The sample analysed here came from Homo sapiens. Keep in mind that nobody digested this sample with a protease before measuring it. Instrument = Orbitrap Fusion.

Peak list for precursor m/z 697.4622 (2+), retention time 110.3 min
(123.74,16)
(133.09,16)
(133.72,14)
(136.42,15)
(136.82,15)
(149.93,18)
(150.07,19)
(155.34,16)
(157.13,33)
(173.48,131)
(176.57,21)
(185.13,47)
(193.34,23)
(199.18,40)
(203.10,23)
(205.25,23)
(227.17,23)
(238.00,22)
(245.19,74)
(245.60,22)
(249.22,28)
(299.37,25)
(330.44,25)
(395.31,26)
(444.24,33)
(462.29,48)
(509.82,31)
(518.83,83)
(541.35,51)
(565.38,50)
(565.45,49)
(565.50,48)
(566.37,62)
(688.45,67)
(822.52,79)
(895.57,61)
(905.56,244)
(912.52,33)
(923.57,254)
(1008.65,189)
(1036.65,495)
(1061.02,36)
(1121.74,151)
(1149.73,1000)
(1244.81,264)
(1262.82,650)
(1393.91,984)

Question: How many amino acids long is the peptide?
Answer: Residues: 13.

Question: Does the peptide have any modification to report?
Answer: The answer is no.

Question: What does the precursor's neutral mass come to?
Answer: 1392.910 Da, from (m/z − 1.00728) × 2.

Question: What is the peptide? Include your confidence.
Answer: ALLSRPALTLLLL
Conf.: very strong
Close rivals: none found

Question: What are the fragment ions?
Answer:
1149.73,b11
1393.91,precursor
1262.82,b12
1036.65,b10
1244.81,b12-H2O
923.57,b9
905.56,b9-H2O
1008.65,a10
1121.74,a11
518.83,b10++
822.52,b8
245.19,y2
688.45,precursor-H2O++
566.37,b11-H2O++
895.57,a9
541.35,b5
462.29,b9++
185.13,b2
157.13,a2
509.82,b10-H2O++
227.17,y2-H2O

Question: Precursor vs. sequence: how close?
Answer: m/z calculated: 697.4607. Resulting error: +2.2 ppm.